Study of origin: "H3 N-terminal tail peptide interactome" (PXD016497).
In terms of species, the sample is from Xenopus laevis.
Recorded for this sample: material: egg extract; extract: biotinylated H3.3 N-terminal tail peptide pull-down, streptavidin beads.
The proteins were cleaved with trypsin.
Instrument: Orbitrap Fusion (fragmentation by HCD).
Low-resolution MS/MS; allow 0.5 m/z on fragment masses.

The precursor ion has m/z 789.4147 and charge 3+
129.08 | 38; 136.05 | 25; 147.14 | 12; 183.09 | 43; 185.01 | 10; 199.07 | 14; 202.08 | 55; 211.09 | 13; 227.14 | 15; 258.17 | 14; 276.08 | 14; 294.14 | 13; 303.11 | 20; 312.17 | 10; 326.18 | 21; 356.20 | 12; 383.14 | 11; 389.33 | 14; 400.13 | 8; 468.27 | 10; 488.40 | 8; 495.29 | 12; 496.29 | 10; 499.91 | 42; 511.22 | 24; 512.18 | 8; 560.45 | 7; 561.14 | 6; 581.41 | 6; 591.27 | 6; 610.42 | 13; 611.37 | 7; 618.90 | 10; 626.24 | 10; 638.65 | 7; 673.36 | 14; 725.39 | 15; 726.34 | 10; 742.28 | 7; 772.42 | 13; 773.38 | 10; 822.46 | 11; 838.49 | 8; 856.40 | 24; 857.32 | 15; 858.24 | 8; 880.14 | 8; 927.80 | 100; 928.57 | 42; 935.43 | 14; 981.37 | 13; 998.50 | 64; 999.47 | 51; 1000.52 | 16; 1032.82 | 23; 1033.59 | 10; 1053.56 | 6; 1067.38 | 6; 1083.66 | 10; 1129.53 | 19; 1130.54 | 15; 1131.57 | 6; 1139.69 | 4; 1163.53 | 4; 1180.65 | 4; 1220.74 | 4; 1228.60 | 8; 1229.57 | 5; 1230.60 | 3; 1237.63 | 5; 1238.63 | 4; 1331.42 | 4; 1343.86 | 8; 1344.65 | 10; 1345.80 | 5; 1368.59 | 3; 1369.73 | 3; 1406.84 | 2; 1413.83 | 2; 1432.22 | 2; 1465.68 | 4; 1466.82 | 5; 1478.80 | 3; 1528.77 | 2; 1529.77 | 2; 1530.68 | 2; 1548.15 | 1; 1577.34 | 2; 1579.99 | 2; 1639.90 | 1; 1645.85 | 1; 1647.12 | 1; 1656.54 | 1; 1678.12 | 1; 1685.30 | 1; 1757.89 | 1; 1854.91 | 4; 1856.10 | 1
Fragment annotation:
| m/z | ion |
|---|---|
| 147.14 | y1 +K |
| 276.08 | y2 +E |
| 389.33 | y3 +L |
| 488.40 | y4 +V |
| 673.36 | y6 +NA |
| 772.42 | y7 +V |
| 998.50 | y9 +PE |
| 499.91 | y9^2+ |
| 1129.53 | y10 +M |
| 1228.60 | y11 +V |
| 1528.77 | y14 +GKD |
| 822.46 | y15^2+ +D |
| 927.80 | y17^2+ +PL |
| 618.90 | y17^3+ |
| 1032.82 | y19^2+ +PI |
| 202.08 | b2 +SN |
| 303.11 | b3 +T |
| 400.13 | b4 +P |
| 1237.63 | b12 |
| 1368.59 | b13 +M |
| 1465.68 | b14 +P |
| 129.08 | y1-18 |
| 258.17 | y2-18 |
| 185.01 | b2-17 |
| 383.14 | b4-17 |
| 495.29 | b5-18 |
| 610.42 | b12-18^2+ or b6 |
| 999.47 | y9 M+1 |
| 1130.54 | y10 M+1 |
| 1229.57 | y11 M+1 |
| 1238.63 | b12 M+1 |
| 1369.73 | b13 M+1 |
| 1529.77 | y14 M+1 |
Peptide call: SNTPIPLDGKDVMPEVNAVLEK
How sure: very strong
Other candidates: none in contention
Formula: C103H172N26O35S
Calculated mass: 2365.2199 Da
Share of listed intensity explained: 52%
Bonds covered: 16 of 21
Residues whose order the peaks leave open: S1-N2, P6-L7, G9-D11, N17-A18